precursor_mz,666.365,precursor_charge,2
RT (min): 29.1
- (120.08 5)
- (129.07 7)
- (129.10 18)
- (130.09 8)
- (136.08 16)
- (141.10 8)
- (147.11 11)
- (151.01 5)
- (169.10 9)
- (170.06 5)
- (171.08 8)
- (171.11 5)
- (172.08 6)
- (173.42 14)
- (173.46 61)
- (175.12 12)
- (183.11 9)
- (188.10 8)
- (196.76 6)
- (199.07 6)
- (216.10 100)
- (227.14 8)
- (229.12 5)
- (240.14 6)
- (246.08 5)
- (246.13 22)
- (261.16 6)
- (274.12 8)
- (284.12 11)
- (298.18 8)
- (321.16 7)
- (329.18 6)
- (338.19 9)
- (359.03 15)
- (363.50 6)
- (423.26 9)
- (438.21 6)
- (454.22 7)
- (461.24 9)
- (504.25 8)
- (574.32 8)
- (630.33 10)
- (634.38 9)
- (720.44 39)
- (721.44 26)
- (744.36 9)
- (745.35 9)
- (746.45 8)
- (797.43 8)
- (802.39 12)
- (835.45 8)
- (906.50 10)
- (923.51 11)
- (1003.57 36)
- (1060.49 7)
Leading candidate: TNLPADPSIYIK - 99%
Molecular formula: C61H98N14O19 | Bonds covered: 7 of 11 | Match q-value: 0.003 | Protein: Outer membrane autotransporter barrel domain protein (HMPREF0397_1639, D5REK4) | Residues: 770-781 | Protein's organism: Fusobacterium nucleatum | Precursor neutral mass: 1330.715 Da
Peaks accounted for: 129.10 (y1-H2O); 130.09 (y1-NH3); 136.08 (imm. Y); 147.11 (y1); 188.10 (a2); 199.07 (b2-NH3); 216.10 (b2); 284.12 (PAD internal); 329.18 (b3); 423.26 (y3); 461.24 (PSIY internal); 720.44 (y6); 835.45 (y7); 906.50 (y8); 1003.57 (y9)

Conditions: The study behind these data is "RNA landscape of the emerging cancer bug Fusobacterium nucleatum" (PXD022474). The sample comes from Fusobacterium nucleatum subsp. nucleatum ATCC 23726. The sample: strain: ATCC 23726. Protein cleavage by trypsin. Tandem mass spectra were obtained on Orbitrap Fusion by means of HCD fragmentation.